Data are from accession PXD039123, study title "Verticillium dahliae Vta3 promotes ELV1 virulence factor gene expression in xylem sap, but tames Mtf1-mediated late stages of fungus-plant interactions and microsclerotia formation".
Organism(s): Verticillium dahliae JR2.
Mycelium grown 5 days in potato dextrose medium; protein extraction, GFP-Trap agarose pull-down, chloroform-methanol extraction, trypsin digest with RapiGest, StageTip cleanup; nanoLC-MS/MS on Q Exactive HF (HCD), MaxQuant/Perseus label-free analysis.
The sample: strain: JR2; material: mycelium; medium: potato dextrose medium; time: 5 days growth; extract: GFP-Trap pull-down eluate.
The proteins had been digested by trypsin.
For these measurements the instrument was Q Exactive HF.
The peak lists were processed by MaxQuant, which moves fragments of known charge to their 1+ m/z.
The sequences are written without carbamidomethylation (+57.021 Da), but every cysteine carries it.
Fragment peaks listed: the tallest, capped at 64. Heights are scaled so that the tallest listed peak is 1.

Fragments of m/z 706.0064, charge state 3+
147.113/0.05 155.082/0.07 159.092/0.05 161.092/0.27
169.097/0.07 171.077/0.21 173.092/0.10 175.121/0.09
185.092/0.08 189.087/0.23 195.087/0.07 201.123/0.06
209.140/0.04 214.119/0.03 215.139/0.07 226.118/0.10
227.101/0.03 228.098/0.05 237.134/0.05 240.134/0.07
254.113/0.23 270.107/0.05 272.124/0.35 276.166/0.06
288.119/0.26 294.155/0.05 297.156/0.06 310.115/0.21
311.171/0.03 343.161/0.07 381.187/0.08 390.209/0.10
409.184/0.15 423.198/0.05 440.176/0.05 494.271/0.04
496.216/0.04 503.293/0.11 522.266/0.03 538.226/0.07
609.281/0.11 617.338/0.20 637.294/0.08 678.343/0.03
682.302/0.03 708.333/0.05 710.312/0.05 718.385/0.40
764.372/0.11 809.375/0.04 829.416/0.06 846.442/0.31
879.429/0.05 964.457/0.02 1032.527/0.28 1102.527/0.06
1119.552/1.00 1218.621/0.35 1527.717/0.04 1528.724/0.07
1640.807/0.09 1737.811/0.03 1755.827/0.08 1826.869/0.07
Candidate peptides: {"STTADLN(deam)GHVSWQTNLNTR": 0.98}
PTMs: deamidation on N7
Calculated monoisotopic mass: 2114.9981 Da
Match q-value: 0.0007
Organism: Verticillium dahliae
Observed mass: 2114.997 Da
Order not shown by the fragments: S1-T2, N7-G8
Fragment matches:
mz,ion
175.121,y1
276.166,y2
390.209,y3
503.293,y4
617.338,y5
718.385,y6
846.442,y7
1032.527,y8
1119.552,y9
1218.621,y10
678.343,y11²⁺
1527.717,y13
764.372,y13²⁺
1640.807,y14
1755.827,y15
1826.869,y16
964.457,y17²⁺
189.087,b2
829.416,y7-NH3
1102.527,y9-NH3
1737.811,y15-H2O
171.077,b2-H2O
272.124,b3-H2O
343.161,b4-H2O
161.092,a2
155.082,internal TA-H2O
173.092,internal TA
195.087,internal GH
209.140,internal HV-CO
237.134,internal HV
270.107,internal TAD-H2O
288.119,internal TAD
294.155,internal GHV
310.115,internal N(deam)GH
381.187,internal GHVS
409.184,internal N(deam)GHV
423.198,internal LN(deam)GH
159.092,immonium W
1528.724,y13 M+1